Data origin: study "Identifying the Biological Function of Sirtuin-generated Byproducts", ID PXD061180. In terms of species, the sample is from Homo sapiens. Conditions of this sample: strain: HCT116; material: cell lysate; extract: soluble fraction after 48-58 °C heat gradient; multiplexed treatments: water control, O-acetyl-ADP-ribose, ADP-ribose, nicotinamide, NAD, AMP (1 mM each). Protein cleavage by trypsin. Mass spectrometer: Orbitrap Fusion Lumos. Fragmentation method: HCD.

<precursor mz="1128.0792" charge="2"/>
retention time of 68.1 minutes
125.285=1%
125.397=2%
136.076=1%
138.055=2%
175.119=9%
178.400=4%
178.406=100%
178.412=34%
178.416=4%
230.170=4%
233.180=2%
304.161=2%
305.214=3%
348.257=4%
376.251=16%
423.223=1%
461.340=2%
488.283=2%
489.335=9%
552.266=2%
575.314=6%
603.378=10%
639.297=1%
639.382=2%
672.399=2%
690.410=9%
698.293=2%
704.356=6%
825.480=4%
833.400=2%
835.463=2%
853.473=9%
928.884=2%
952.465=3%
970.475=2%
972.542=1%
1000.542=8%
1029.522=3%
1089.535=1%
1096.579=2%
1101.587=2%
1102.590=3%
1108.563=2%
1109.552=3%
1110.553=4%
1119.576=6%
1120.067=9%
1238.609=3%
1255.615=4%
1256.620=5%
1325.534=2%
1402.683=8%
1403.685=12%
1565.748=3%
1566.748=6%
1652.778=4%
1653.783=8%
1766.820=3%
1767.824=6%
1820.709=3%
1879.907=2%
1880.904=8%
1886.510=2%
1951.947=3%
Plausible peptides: {"(tmtpro)-ALNSYFEPPVEESALER": "99%"}
PTMs: a TMTpro tag on the N-terminus; Elemental formula: C95[13C]7H156N22[15N]2O33; Matched intensity: 45%; From protein: Tyrosyl-DNA phosphodiesterase 2 (TDP2, O95551)
Peak assignments:
* 136.08 = Imm-Y
* 175.12 = y1
* 304.16 = y2
* 305.21 = intact tag
* 348.26 = a1
* 376.25 = b1
* 423.22 = internal-EPPV
* 461.34 = a2
* 488.28 = y4
* 489.34 = b2
* 552.27 = internal-PPVEE
* 575.31 = y5
* 603.38 = b3
* 639.30 = internal-PPVEES
* 672.40 = b4-H2O
* 690.41 = b4
* 704.36 = y6
* 825.48 = a5
* 833.40 = y7
* 835.46 = b5-H2O
* 853.47 = b5
* 972.54 = a6
* 1000.54 = b6
* 1029.52 = y9
* 1108.56 = y10-H2O
* 1109.55 = y10-NH3
* 1110.55 = y10-NH3 isotope
* 1255.62 = y11
* 1256.62 = y11 isotope
* 1402.68 = y12
* 1403.69 = y12 isotope
* 1565.75 = y13
* 1566.75 = y13 isotope
* 1652.78 = y14
* 1766.82 = y15
* 1767.82 = y15 isotope
* 1879.91 = y16